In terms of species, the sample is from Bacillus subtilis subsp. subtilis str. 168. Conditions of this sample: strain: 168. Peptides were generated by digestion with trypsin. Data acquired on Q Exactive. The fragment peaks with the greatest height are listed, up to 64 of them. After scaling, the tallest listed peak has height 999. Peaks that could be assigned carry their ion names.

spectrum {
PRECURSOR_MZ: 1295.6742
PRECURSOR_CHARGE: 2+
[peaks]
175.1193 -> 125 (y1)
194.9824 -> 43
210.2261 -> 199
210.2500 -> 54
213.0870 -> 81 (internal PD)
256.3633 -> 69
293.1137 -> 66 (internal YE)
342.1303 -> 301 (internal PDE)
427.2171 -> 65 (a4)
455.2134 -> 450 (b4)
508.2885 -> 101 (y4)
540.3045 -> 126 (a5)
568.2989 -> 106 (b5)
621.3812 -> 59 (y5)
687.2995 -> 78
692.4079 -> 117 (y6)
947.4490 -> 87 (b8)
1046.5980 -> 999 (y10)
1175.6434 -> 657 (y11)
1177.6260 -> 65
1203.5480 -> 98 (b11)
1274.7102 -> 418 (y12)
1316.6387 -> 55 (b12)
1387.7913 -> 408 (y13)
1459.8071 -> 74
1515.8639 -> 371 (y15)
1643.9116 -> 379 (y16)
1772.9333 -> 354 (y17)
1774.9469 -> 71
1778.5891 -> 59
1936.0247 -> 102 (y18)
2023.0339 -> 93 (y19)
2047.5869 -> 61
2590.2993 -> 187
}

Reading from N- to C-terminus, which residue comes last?
The residue is arginine (R).

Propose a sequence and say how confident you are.
LPDELSYEQGALVEPSAVALYAVR
Confidence: almost certain, 99%